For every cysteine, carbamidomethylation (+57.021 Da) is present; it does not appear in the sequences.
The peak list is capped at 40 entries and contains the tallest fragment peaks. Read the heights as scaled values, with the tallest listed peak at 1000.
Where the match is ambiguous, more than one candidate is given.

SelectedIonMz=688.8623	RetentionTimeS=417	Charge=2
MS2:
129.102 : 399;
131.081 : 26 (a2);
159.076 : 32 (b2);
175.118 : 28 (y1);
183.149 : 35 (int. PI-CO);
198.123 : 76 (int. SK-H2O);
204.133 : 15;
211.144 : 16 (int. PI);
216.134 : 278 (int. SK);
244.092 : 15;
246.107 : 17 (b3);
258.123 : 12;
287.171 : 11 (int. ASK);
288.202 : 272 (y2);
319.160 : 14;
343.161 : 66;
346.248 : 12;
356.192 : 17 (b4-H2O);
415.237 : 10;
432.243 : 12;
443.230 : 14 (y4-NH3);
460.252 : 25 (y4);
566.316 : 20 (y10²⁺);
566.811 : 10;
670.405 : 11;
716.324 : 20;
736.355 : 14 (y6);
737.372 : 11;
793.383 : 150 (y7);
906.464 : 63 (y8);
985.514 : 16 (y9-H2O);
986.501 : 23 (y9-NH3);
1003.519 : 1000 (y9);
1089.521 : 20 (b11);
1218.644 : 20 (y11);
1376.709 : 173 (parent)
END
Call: SASKPIGFEGDLR (0.99)
Chemical formula: C60H97N17O20
Calculated monoisotopic mass: 1375.7096 Da
Bond coverage: 9 of 12
Measured neutral mass: 1375.710 Da

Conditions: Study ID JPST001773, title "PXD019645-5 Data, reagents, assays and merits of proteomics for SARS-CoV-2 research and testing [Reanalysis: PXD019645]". Protease for the digest: trypsin. Analysis was carried out on Orbitrap Fusion Lumos.